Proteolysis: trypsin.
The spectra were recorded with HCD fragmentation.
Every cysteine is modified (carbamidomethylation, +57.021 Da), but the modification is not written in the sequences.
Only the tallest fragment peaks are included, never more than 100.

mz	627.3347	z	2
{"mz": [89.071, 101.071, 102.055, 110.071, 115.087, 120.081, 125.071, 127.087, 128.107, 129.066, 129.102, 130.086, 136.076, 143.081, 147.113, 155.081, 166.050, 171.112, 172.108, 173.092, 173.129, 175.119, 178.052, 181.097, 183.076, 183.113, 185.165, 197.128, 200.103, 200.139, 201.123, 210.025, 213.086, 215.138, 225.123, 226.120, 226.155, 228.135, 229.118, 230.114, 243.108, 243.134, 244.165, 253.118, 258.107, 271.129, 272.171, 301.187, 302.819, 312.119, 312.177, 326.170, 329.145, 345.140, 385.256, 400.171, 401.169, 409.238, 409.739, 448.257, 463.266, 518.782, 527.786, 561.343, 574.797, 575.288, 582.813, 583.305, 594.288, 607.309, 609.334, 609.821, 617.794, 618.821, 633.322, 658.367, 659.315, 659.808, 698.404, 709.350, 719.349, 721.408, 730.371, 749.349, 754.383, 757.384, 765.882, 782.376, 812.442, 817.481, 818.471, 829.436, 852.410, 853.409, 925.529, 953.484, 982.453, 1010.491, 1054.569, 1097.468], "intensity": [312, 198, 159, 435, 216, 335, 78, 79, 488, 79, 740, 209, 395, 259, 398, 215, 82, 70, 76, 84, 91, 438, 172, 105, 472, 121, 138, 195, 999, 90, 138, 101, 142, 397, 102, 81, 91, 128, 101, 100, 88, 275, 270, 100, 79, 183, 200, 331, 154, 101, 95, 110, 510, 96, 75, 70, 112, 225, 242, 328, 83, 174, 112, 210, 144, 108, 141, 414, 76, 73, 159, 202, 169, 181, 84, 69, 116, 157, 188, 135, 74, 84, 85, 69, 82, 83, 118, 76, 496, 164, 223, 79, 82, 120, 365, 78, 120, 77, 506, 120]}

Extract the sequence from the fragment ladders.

Since the precursor at m/z 627.3347 has charge 2+, its neutral mass is 1252.655 Da.

y ions read from the C-terminal end; the starting point is water plus a proton (19.018):
y1 147.113: +128.095 = K
y2 244.165: +97.052 = P
y3 301.187: +57.022 = G
y4 448.257: +147.070 = F
y5 561.343: +113.086 = L/I
y6 698.404: +137.061 = H
y7 812.442: +114.038 = N
y8 925.529: +113.087 = L/I
y9 1054.569: +129.040 = E
Spacing between the final y ion and MH+: 199.09 = a gap, perhaps A + Q

The b series goes from the N-terminus, and its starting value is a proton (1.007):
b2 200.103: +199.096 = a gap, perhaps A + Q
b3 329.145: +129.042 = E
b? 953.484: +624.339 = an open gap
What remains between the final b ion and the whole peptide (MH+, less water)? 282.17 = an open gap

Reading, N- to C-terminus: <gap 199.096>ELNHLFGPK (unresolved stretches are given as masses). Leu and Ile weigh the same, so both are written L.

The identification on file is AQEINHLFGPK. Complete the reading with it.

Gap 199.096 -> AQ (199.096)
The whole peptide comes to 1252.656 Da, against 1252.655 measured.

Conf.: confident
What each peak is: 147.113 (y1+), 244.165 (y2+), 301.187 (y3+), 448.257 (y4+), 561.343 (y5+), 698.404 (y6+), 812.442 (y7+), 925.529 (y8+), 463.266 (y8++), 1054.569 (y9+), 527.786 (y9++), 200.103 (b2+), 329.145 (b3+), 953.484 (b8+), 129.102 (y1-H2O+), 130.086 (y1-NH3+), 226.155 (y2-H2O+), 518.782 (y9-H2O++), 582.813 (y10-H2O++), 583.305 (y10-NH3++), 183.076 (b2-NH3+), 312.119 (b3-NH3+), 172.108 (a2+), 618.821 (precursor-NH3++), 101.071 (Imm-Q), 102.055 (Imm-E), 110.071 (Imm-H), 120.081 (Imm-F)